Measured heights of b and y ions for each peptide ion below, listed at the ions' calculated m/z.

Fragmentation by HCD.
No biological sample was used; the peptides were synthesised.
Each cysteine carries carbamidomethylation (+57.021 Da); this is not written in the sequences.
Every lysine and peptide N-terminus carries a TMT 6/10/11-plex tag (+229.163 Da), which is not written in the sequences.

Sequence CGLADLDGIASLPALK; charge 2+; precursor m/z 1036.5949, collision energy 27
376.276	43	y1+
390.201	12	b1+
447.222	5	b2+
489.360	15	y2+
560.306	15	b3+
631.344	14	b4+
657.450	100	y4+
746.370	59	b5+
770.534	11	y5+
857.566	19	y6+
859.455	14	b6+
928.603	26	y7+
974.481	85	b7+
1031.503	10	b8+
1041.687	4	y8+
1098.708	56	y9+
1144.587	21	b9+
1213.735	7	y10+
1215.624	11	b10+
1302.656	8	b11+
1326.819	18	y11+
1415.740	21	b12+
1441.846	4	y12+
1696.914	4	b15+

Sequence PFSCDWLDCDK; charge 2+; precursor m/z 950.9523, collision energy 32
327.223	1	b1+
376.276	100	y1+
474.291	22	b2+
491.303	9	y2+
561.323	13	b3+
651.333	67	y3+
721.354	8	b4+
766.360	23	y4+
836.381	85	b5+
879.444	14	y5+
1022.460	15	b6+
1065.524	45	y6+
1135.544	12	b7+
1180.551	6	y7+
1250.571	30	b8+
1340.581	4	y8+
1427.613	8	y9+
1525.629	14	b10+
1574.682	3	y10+

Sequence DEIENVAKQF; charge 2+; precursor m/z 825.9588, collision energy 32
294.145	2	y2+
345.197	46	b1+
474.240	72	b2+
587.324	43	b3+
651.403	42	y3+
679.390	100	b8++
716.366	55	b4+
722.440	66	y4+
743.419	97	b9++
821.508	25	y5+
830.409	71	b5+
929.478	57	b6+
935.551	43	y6+
1000.515	41	b7+
1064.594	44	y7+
1177.678	28	y8+
1306.720	23	y9+
1357.773	4	b8+

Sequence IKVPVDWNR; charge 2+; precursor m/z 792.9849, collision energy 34
175.119	34	y1+
289.162	4	y2+
343.254	16	b1+
448.820	2	b4++
475.241	100	y3+
498.355	4	b5++
555.868	32	b6++
590.268	6	y4+
621.861	3	y8++
648.908	2	b7++
700.512	35	b2+
705.929	2	b8++
786.389	18	y6+
799.581	22	b3+
885.458	6	y7+
995.702	3	b5+
1110.729	27	b6+
1242.716	6	y8+

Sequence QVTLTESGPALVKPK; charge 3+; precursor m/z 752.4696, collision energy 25
358.229	34	b1+
376.276	10	y1+
415.797	19	y3++
457.297	24	b2+
465.331	18	y4++
473.328	100	y2+
521.873	19	y5++
558.345	16	b3+
605.918	31	y7++
634.429	21	y8++
671.429	18	b4+
677.945	24	y9++
742.466	12	y10++

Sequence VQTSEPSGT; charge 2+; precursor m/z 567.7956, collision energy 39
120.066	12	y1+
177.087	8	y2+
264.119	4	y3+
329.239	31	b1+
361.172	32	y4+
457.297	30	b2+
558.345	30	b3+
645.377	46	b4+
774.419	100	b5+
871.472	4	b6+
958.504	6	b7+

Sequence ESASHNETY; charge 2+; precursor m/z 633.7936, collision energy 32
182.081	5	y1+
283.129	6	y2+
359.213	3	b1+
371.190	37	b5++
428.212	79	b6++
446.245	3	b2+
492.733	100	b7++
517.282	10	b3+
543.257	42	b8++
604.314	43	b4+
663.273	4	y5+
741.373	28	b5+
750.305	2	y6+
855.416	5	b6+
984.458	3	b7+

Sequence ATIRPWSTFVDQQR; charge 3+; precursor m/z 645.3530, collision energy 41
175.119	62	y1+
301.207	19	b1+
303.178	8	y2+
336.224	14	b4++
384.750	1	b5++
402.255	52	b2+
431.236	100	y3+
477.790	3	b6++
515.339	25	b3+
521.306	4	b7++
546.263	16	y4+
571.830	20	b8++
671.440	3	b4+
694.898	11	b10++
710.360	2	y11++
752.411	58	b11++
766.902	2	y12++
792.400	16	y6+
816.441	5	b12++
817.426	4	y13++
880.470	6	b13++
893.448	17	y7+
980.480	29	y8+
1142.652	3	b8+
1166.559	8	y9+
1263.612	32	y10+
1289.720	3	b9+
1503.816	3	b11+